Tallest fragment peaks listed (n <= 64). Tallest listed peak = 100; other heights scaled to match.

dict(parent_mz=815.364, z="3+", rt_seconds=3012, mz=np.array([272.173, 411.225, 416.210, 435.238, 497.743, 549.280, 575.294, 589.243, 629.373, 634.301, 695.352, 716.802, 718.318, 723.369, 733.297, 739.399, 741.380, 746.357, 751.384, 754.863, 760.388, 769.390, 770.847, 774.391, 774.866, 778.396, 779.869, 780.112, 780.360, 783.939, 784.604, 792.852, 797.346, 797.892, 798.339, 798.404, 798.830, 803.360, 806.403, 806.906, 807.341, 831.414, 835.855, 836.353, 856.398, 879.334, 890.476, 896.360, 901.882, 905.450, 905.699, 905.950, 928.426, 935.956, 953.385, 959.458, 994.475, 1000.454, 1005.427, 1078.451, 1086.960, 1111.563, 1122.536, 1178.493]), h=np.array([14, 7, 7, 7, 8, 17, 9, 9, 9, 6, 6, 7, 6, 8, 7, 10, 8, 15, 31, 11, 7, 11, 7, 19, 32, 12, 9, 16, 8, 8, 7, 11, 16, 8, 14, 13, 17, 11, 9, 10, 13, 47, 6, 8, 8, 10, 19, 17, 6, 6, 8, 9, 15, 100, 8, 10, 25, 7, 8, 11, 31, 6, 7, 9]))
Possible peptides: {"QQNSMGSYGPQGSQYGPQGGYPR": "very high, 99%"}
Mods: none
Chemical formula: C103H150N32O36S
Explained intensity: 33%
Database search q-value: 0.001
Taxon: Mus musculus
Neutral mass: 2443.070 Da
Peptide ends: one end was not made by the enzyme
Peaks accounted for: {"272.17": "y2", "435.24": "y3", "549.28": "y5", "774.39": "y7", "831.41": "y8", "416.21": "y8 2+", "994.48": "y9", "497.74": "y9 2+", "1122.54": "y10", "746.36": "y14 2+", "774.87": "y15 2+", "856.40": "y16 2+", "928.43": "y18 2+", "589.24": "b5", "733.30": "b7", "896.36": "b8", "953.39": "b9", "1178.49": "b11", "879.33": "b8-NH3"}

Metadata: Organism: Mus musculus. Endogenous BAF complex was immunoprecipitated with an anti-Arid1a antibody from mouse embryonic stem cell nuclear extracts and cross-linked on beads with the MS-cleavable cross-linker DSSO to map protein interaction surfaces. Several independent cross-linking experiments were analysed, revealing cross-links among co-purifying Thrap3, Bclaf1 and Erh. Sample details: strain: mouse embryonic stem cells; material: nuclear extract; treatment: DSSO cross-linking; extract: anti-ARID1A immunoprecipitation, high-pH reversed-phase fractionated. Protease for the digest: trypsin. Precursors were fragmented using CID; instrument: Orbitrap Fusion Lumos.